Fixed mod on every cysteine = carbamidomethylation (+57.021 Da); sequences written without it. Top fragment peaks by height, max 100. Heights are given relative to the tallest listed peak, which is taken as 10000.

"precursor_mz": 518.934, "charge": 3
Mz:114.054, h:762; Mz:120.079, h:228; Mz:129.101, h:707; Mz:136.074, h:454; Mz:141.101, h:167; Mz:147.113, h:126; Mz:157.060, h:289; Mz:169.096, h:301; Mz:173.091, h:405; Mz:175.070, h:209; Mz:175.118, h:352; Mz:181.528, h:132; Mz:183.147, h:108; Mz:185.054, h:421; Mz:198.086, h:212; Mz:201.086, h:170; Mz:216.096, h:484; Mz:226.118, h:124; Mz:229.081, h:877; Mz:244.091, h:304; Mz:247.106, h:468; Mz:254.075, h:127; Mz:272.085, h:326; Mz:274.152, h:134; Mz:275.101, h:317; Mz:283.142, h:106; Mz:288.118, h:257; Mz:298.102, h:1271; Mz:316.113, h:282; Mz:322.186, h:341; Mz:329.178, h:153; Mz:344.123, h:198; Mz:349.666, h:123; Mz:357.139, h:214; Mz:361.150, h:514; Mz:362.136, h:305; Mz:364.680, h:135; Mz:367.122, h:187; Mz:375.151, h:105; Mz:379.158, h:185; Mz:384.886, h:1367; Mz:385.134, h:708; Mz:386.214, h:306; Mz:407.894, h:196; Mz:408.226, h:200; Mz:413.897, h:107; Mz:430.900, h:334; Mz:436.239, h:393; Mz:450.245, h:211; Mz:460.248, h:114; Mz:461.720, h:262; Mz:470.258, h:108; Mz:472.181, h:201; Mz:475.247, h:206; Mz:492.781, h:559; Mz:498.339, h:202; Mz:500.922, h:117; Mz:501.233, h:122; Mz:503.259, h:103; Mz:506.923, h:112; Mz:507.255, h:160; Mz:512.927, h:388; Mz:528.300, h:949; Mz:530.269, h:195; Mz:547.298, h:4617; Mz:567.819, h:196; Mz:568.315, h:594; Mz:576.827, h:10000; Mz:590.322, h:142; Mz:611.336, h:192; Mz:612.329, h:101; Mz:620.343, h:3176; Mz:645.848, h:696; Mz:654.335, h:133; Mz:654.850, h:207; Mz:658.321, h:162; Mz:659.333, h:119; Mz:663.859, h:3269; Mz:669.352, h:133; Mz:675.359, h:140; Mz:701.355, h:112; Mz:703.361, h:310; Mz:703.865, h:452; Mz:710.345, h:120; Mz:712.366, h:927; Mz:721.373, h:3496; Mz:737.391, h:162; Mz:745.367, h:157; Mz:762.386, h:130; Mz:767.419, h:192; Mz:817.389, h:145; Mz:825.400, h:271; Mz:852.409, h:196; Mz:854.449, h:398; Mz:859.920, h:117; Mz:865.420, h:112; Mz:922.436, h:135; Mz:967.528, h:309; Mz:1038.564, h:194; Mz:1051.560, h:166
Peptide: (ac)-ADSSPALSLREGGPR
Confidence: firm, 99%
Formula: C64H107N21O24
Calculated mass: 1553.7798 Da
Cleavages seen: 9 of 14
Source protein: LysM and putative peptidoglycan-binding domain-containing protein 2 (LYSMD2, Q8IV50)
Neutral mass: 1553.780 Da
Order not fixed by the main ion series: S8-E11, G12-P14
Peak labels: b1+ 114.054, int(PA-CO) 141.101, int(SS-H2O) 157.060, int(PA) 169.096, int(SS) 175.070, y1+ 175.118, a2+ 201.086, b2+ 229.081, int(EGG) 244.091, a3+ 288.118, b3-H2O+ 298.102, b3+ 316.113, b4-H2O+ 385.134, y4+ 386.214, y12+++ 413.897, y8++ 436.239, y9++ 492.781, p-H2O+++ 512.927, y10++ 528.300, y11-H2O++ 567.819, y11-NH3++ 568.315, y11++ 576.827, y12-H2O++ 611.336, y12++ 620.343, y6-NH3+ 654.335, y13-H2O++ 654.850, y13++ 663.859, y14-H2O++ 712.366, y14++ 721.373, y7-NH3+ 767.419, y8-NH3+ 854.449, y9-NH3+ 967.528, y10-NH3+ 1038.564

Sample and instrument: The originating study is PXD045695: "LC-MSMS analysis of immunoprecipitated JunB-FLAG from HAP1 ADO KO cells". The sample under study is from Homo sapiens. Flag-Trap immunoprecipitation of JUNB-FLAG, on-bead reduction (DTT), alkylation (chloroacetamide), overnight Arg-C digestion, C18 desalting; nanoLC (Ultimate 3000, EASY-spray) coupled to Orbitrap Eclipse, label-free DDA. Conditions of this sample: strain: HAP1; material: cells; genotype: ADO knockout, transfected with JUNB-FLAG plasmid; health: chronic myelogenous leukemia derived cell line; treatment: non-targeting control siRNA; dose: 25 nM siRNA; medium: IMDM; extract: JUNB-FLAG immunoprecipitation (Flag-Trap), Arg-C digest. The peptide ions were fragmented by HCD; the mass spectrometer was Orbitrap Eclipse.